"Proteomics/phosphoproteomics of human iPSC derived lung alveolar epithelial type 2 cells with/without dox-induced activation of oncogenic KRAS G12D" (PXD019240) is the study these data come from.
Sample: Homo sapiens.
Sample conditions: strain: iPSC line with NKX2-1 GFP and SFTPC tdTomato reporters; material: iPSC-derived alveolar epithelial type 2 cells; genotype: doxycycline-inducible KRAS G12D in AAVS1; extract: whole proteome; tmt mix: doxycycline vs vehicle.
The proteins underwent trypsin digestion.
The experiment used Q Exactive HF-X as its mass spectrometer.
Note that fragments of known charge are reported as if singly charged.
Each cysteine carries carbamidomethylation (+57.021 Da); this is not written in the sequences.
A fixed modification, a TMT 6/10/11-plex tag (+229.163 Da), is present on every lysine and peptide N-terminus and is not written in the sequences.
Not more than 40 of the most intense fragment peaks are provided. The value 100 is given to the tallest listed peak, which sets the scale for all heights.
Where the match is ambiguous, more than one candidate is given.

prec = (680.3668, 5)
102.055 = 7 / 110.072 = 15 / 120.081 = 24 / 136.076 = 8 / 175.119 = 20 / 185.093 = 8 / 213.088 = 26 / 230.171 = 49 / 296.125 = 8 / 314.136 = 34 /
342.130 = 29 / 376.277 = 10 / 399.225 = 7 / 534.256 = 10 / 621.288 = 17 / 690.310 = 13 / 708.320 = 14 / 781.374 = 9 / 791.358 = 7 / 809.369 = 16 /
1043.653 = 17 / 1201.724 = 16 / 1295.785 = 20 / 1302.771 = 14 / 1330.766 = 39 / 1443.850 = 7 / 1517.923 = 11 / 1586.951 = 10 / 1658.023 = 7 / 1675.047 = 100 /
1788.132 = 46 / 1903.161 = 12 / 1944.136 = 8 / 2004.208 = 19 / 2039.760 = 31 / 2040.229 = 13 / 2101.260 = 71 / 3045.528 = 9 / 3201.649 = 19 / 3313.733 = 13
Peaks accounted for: y1 (175.119), y11 (1675.047), y12 (1788.132), y13 (1903.161), y14 (2004.208), y15 (2101.260), b3 (534.256), b4 (621.288), b5 (708.320), b6 (809.369), y11-NH3 (1658.023), b5-H2O (690.310), b6-H2O (791.358), a6 (781.374), internal PD-CO (185.093), internal PD (213.088), internal TPD-H2O (296.125), internal TPD (314.136), internal PDE (342.130), E immonium (102.055), F immonium (120.081), intact tag (230.171)
Candidate: SCGSSTPDEFPTDIPGTKGNFKLVR
Assignment confidence: 0.90
Monoisotopic mass: 3396.7956 Da | Share of listed intensity explained: 67% | Bond coverage: 10 of 24 | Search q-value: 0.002 | Taxon: Homo sapiens | Observed mass: 3396.798 Da | Order not fixed by the main ion series: S1-G3, P7-F10, P15-V24